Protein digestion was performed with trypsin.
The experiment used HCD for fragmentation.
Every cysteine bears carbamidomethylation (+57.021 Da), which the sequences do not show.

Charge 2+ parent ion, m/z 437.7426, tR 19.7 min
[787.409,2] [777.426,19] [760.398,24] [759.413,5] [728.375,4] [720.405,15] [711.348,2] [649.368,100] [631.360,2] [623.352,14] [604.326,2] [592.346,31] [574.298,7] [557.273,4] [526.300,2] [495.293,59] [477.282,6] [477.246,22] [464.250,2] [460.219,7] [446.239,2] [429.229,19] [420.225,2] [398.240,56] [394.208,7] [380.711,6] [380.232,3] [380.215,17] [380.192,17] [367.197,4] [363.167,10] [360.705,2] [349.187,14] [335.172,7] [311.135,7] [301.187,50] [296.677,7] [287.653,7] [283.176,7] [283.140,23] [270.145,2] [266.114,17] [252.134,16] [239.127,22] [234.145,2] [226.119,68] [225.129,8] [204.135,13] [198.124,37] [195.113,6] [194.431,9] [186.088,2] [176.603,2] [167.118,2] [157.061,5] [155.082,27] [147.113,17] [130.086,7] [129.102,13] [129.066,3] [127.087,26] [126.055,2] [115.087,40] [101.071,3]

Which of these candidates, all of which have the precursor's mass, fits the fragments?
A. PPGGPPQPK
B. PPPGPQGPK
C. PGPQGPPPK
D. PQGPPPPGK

Answer: D, PQGPPPPGK. Ion matches (b and y): 6 for A, 9 for B, 10 for C and 15 for D.

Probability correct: 0.99
What each peak is:
- 101.071: imm(Q)
- 127.087: int. GP-CO
- 129.102: y1-H2O
- 130.086: y1-NH3
- 147.113: y1
- 155.082: int. GP
- 167.118: int. PP-CO
- 186.088: int. QG
- 195.113: int. PP
- 198.124: a2
- 204.135: y2
- 226.119: b2
- 252.134: int. GPP
- 266.114: b3-NH3
- 283.140: b3
- 283.176: y3-H2O
- 296.677: y6^2
- 301.187: y3
- 349.187: int. GPPP
- 363.167: b4-NH3
- 380.192: b4
- 380.232: y4-H2O
- 398.240: y4
- 429.229: parent-NH3^2
- 446.239: int. PPPPG
- 460.219: b5-NH3
- 477.246: b5
- 495.293: y5
- 557.273: b6-NH3
- 574.298: b6
- 592.346: y6
- 649.368: y7
- 711.348: b8-NH3
- 728.375: b8
- 760.398: y8-NH3
- 777.426: y8